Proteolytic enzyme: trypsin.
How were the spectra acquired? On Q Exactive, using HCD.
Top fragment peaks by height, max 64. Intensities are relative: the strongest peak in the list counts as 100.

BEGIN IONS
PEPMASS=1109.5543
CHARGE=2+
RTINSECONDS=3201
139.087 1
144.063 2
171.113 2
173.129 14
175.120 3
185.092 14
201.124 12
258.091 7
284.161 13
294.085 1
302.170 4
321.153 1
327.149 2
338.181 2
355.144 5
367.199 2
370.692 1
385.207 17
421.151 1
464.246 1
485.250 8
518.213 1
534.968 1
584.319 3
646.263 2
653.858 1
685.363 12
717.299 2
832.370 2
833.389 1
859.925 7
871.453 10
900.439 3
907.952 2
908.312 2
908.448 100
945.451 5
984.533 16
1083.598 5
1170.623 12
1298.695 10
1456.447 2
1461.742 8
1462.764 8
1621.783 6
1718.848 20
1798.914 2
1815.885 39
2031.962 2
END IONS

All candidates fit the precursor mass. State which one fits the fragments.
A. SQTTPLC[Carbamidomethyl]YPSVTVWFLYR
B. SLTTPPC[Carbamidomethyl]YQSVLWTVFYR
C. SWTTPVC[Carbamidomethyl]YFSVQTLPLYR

Answer: B

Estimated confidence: very high, 99%
Peaks accounted for:
m/z 173.129: a2
m/z 175.120: y1
m/z 201.124: b2
m/z 258.091: internal PC[Carbamidomethyl]
m/z 284.161: b3-H2O
m/z 302.170: b3
m/z 321.153: y2-NH3
m/z 338.181: y2
m/z 355.144: internal PPC[Carbamidomethyl]
m/z 385.207: b4-H2O
m/z 421.151: internal PC[Carbamidomethyl]Y
m/z 485.250: y3
m/z 584.319: y4
m/z 646.263: internal PPC[Carbamidomethyl]YQ
m/z 685.363: y5
m/z 859.925: y13^2
m/z 871.453: y6
m/z 908.448: y14^2
m/z 984.533: y7
m/z 1083.598: y8
m/z 1170.623: y9
m/z 1298.695: y10
m/z 1461.742: y11
m/z 1621.783: y12
m/z 1718.848: y13
m/z 1815.885: y14